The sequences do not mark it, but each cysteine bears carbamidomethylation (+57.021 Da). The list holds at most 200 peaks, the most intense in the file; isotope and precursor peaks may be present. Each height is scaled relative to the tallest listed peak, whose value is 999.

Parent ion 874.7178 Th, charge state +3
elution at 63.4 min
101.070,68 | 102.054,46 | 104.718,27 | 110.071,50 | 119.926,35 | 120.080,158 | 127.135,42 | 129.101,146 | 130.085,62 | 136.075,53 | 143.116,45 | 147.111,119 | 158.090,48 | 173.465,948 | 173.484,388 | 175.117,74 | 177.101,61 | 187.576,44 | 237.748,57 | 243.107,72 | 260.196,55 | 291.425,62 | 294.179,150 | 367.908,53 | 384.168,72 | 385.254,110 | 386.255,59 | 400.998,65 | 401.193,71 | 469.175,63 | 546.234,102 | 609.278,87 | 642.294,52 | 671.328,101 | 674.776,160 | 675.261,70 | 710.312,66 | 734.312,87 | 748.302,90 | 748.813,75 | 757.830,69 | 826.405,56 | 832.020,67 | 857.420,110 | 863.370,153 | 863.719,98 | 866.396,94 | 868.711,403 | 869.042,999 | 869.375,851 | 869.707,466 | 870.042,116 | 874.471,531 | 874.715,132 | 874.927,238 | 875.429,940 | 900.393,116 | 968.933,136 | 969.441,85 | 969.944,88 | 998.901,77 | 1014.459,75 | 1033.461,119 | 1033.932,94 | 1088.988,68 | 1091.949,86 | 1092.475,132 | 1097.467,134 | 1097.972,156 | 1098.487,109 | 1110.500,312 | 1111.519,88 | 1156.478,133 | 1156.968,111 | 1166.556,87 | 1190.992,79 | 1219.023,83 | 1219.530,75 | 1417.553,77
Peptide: QGGWGAEHREPCFPFEQGEEFK
Confidence: secure
Lower-ranked matches: none in contention
Modified residues: only the fixed ones; Calculated mass: 2621.1394 Da; Intensity explained: 53%; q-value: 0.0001
Annotated peaks:
a1	101.070
Imm-E	102.054
Imm-H	110.071
Imm-F	120.080
y1-H2O	129.101
y1-NH3	130.085
y1	147.111
a2	158.090
b3	243.107
y2	294.179
b5-NH3	469.175
b10-NH3 2+	546.234
y5	609.278
b12-NH3 2+	674.776
b13-NH3 2+	748.302
y12 2+	757.830
y7	866.396
parent-H2O 3+	868.711
parent-NH3 3+	869.042
parent-NH3 3+ iso1	869.375
parent-NH3 3+ iso2	869.707
parent-NH3 3+ iso3	870.042
parent 3+	874.715
y14 2+	900.393
y15 2+	968.933
y15 2+ iso1	969.441
y15 2+ iso2	969.944
b17-NH3 2+	998.901
y16 2+	1033.461
y18-NH3 2+	1088.988
b19-NH3 2+	1091.949
y9-H2O	1092.475
y18 2+	1097.467
y18 2+ iso1	1097.972
y9	1110.500
b20-NH3 2+	1156.478
y20 2+	1219.023
y20 2+ iso1	1219.530

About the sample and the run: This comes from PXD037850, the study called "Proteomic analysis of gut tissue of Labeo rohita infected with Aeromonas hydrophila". The sample comes from Labeo rohita. SDS lysis, FASP trypsin digestion, C18 tip cleanup; 1 ug peptides on Easy-nLC 1200 with Orbitrap Fusion, 120 min gradient, DDA, label-free quantification. Sample details: material: intestine tissue; treatment: vehicle (PBS injection); time: 48 hours post infection. Cleavage enzyme: trypsin. Instrument: Orbitrap Fusion, HCD.